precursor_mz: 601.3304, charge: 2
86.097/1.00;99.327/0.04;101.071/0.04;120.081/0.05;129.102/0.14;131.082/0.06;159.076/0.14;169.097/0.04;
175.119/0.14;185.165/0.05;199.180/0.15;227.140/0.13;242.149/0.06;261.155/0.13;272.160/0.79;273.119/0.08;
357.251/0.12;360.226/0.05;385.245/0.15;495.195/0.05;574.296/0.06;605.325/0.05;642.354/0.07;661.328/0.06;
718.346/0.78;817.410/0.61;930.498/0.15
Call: TGLIVGSGGPSTR 0.99
Elemental formula: C50H88N16O18 | Error: -0.0 ppm | Share of listed intensity explained: 78% | Protein's organism: Caulobacter vibrioides | Neutral mass: 1200.646 Da
Interpreted peaks: 175.119 [y(1)], 574.296 [y(6)], 661.328 [y(7)], 718.346 [y(8)], 817.410 [y(9)], 930.498 [y(10)], 159.076 [b(2)], 272.160 [b(3)], 385.245 [b(4)], 131.082 [a(2)], 357.251 [a(4)], 86.097 [immonium L/I]

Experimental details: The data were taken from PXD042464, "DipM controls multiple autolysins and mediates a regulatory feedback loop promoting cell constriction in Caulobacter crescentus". The sample under study is from Caulobacter vibrioides. Protease: trypsin. Instrument and fragmentation method: Q Exactive Plus, HCD.